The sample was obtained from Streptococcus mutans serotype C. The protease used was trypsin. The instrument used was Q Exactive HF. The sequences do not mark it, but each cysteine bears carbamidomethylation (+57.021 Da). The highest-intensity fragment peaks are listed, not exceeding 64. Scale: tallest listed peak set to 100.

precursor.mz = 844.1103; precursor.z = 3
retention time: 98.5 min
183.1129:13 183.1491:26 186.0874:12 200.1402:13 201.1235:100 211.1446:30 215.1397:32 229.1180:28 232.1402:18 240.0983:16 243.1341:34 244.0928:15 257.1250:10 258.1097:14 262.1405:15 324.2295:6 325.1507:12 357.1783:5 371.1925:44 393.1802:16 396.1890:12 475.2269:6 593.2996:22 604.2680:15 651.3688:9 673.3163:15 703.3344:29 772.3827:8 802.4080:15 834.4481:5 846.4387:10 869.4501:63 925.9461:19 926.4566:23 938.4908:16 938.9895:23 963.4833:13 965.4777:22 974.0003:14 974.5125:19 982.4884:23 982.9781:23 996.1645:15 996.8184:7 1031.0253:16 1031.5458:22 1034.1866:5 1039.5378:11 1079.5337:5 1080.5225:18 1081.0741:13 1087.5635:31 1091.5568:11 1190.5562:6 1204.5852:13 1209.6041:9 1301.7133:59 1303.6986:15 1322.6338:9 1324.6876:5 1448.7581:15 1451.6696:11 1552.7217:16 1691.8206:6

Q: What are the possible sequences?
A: {"IEQVNAALDQFPLKEQISLMDK": "confident"}

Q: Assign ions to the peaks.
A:
| m/z | ion |
|---|---|
| 215.14 | a2 |
| 243.13 | b2 |
| 257.13 | int NAA |
| 262.14 | y2 |
| 357.18 | int EQV |
| 371.19 | b3 |
| 393.18 | y3 |
| 593.30 | y5 |
| 651.37 | y11^2+ |
| 834.45 | y7 |
| 846.44 | y14^2+ |
| 938.49 | y16^2+ |
| 938.99 | y16^2+ isotope |
| 963.48 | y8 |
| 974.00 | y17^2+ |
| 1031.03 | y18^2+ |
| 1091.56 | y9 |
| 1301.71 | y11 |
| 1448.76 | y12 |

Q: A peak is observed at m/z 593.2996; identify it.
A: The signal at m/z 593.2996 corresponds to y5, namely the last 5 residues (SLMDK), charge 1+.

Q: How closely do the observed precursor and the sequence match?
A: Error -2.3 ppm vs. calculated m/z 844.1122.

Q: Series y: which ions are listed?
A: y2, y3, y5, y7, y8, y9, y11, y12, y14, y16, y17 and y18.

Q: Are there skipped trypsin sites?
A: 1; cleavage was missed after K14.